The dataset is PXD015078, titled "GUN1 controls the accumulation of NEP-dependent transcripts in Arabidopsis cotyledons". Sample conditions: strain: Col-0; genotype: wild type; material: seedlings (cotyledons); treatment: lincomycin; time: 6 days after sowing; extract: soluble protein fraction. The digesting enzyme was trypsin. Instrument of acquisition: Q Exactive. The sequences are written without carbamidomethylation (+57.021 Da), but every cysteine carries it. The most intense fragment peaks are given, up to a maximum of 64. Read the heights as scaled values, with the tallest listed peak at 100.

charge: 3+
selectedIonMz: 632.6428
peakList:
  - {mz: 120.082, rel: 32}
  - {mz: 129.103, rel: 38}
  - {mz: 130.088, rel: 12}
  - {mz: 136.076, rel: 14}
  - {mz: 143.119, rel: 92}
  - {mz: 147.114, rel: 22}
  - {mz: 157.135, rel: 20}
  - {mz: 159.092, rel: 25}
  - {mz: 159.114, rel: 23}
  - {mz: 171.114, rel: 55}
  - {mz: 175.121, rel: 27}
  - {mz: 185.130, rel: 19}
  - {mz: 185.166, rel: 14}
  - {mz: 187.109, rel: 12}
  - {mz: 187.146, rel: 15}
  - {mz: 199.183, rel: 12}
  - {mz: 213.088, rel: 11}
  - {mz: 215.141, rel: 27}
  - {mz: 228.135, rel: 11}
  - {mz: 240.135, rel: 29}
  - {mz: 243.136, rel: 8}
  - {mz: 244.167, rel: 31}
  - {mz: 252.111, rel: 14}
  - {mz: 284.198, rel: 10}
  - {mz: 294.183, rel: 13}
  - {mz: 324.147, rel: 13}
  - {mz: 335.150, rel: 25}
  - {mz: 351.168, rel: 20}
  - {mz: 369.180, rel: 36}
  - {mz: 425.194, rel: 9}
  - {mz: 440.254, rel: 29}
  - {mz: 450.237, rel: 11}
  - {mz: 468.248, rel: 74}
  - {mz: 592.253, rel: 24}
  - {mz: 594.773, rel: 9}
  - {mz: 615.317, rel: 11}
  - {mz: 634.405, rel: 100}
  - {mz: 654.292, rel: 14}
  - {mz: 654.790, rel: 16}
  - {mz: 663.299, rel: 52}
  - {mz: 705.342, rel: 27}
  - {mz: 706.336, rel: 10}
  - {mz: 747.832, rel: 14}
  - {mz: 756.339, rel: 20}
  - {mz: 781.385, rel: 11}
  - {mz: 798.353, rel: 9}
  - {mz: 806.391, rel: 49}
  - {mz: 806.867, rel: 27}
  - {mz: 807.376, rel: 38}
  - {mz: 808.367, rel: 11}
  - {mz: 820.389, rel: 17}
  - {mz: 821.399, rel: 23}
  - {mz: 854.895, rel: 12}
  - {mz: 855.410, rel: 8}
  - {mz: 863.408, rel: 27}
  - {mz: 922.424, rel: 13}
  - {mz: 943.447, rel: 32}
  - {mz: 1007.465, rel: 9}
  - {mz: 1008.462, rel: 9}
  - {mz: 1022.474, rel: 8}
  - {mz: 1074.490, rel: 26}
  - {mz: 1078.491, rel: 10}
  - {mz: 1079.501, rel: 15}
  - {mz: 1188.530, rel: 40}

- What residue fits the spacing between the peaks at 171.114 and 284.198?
  Gap of 113.084 observed, consistent with residue mass 113.084 for leucine or isoleucine (L/I).

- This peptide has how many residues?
  Number of residues: 15.

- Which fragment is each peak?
  175.121 (y1) | 335.150 (y2) | 592.253 (y4) | 705.342 (y5) | 806.391 (y6) | 943.447 (y7) | 1074.490 (y8) | 1188.530 (y9) | 594.773 (y9++) | 663.299 (y10++) | 756.339 (y11++) | 806.867 (y12++) | 863.408 (y13++) | 171.114 (b2) | 284.198 (b3) | 781.385 (b13++) | 654.292 (y10-H2O++) | 654.790 (y10-NH3++) | 747.832 (y11-NH3++) | 798.353 (y12-NH3++) | 854.895 (y13-NH3++) | 143.119 (a2) | 187.146 (int LT-CO) | 215.141 (int LT) | 252.111 (int HN) | 324.147 (int WH) | 425.194 (int TWH) | 159.092 (immonium W) | 807.376 (y12++ isotope)

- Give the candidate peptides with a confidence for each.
  AVLTWHNMHTLQECR
Probability: 0.99
Next best: none close

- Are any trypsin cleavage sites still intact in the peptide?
  No.